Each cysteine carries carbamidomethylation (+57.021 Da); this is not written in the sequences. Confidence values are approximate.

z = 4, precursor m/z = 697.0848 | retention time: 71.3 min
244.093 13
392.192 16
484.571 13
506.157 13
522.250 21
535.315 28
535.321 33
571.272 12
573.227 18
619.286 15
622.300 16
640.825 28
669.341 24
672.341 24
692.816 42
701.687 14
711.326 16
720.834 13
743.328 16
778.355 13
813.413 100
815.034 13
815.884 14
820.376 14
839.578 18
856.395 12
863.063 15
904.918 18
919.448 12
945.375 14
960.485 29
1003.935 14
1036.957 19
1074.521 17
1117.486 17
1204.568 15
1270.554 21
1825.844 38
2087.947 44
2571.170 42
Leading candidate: VVFDKGEDKVYGMNENFDYFQIK
Chance of being right: 0.90
Modified residues: none
Chemical formula: C128H185N29O39S
Calculated monoisotopic mass: 2784.3105 Da
Matched intensity: 51%
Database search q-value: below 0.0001
Protein: Lipocalin-like domain-containing protein (SAMN05444388_102556, A0A1M5JIU9)
Protein positions: 33-55
Neutral mass: 2784.310 Da
Order not fixed by the main ion series: F3-Y11, M13-E15, F20-K23
Identified fragments: 813.413 -> y6+, 2087.947 -> b18+, 692.816 -> parent-NH3++++, 1825.844 -> b16+, 535.321 -> y4+, 960.485 -> y7+, 640.825 -> b11++, 669.341 -> b12++, 904.918 -> b16-NH3++, 1117.486 -> b19-NH3++, 1074.521 -> y8+, 863.063 -> y21+++, 244.093 -> internal NE, 856.395 -> b15++, 571.272 -> b15+++

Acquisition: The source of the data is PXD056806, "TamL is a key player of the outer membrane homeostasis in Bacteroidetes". Source species: Flavobacterium johnsoniae. Recorded for this sample: medium: CYE medium. The digest was prepared with trypsin. Source instrument: timsTOF Pro.